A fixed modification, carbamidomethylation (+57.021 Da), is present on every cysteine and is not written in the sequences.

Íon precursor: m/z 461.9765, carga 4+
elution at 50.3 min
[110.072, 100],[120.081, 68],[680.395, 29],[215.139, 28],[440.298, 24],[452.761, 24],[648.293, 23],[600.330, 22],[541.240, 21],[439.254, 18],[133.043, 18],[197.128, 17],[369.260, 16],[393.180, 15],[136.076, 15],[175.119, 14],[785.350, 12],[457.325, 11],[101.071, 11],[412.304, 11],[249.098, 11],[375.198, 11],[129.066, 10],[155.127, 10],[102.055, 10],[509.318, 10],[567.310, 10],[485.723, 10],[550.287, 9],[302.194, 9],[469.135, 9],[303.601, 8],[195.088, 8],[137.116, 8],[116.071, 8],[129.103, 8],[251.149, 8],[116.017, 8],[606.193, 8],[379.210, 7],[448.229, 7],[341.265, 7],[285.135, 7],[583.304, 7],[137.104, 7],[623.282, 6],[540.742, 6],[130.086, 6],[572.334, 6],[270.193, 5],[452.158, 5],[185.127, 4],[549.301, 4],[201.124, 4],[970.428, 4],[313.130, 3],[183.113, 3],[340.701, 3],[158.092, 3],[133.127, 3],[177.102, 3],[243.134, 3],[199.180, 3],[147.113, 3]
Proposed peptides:
#1 RLVACFQGQHGTDAER, 0.99
PTMs: only the fixed ones; Calculated monoisotopic mass: 1843.8748 Da; Precursor mass error: +1.2 ppm; Taxon: Homo sapiens
Ion assignments:
* 101.071 = imm Q
* 102.055 = imm E
* 110.072 = imm H
* 120.081 = imm F
* 133.043 = imm C(cam)
* 158.092 = y1-17
* 175.119 = y1
* 195.088 = internal HG
* 270.193 = b2
* 341.265 = a3
* 369.260 = b3
* 375.198 = y3
* 393.180 = y7(2+)
* 412.304 = a4
* 440.298 = b4
* 485.723 = y9(2+)
* 540.742 = y10-18(2+)
* 541.240 = y10-17(2+)
* 572.334 = a5
* 583.304 = b5-17
* 600.330 = b5
* 623.282 = y11(2+)
* 648.293 = y6
* 785.350 = y7
* 970.428 = y9

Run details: The sample was obtained from Homo sapiens. Recorded for this sample: material: cultured cells; method: SILAC triplex (light, medium, heavy), Q Exactive HCD DDA; mixed cell types: embryonic stem cells, embryonic stem cell-derived MSC, bone marrow-derived MSC; extract: nuclear protein fraction; fraction: 8. Protein cleavage by trypsin. Spectra were acquired by HCD fragmentation.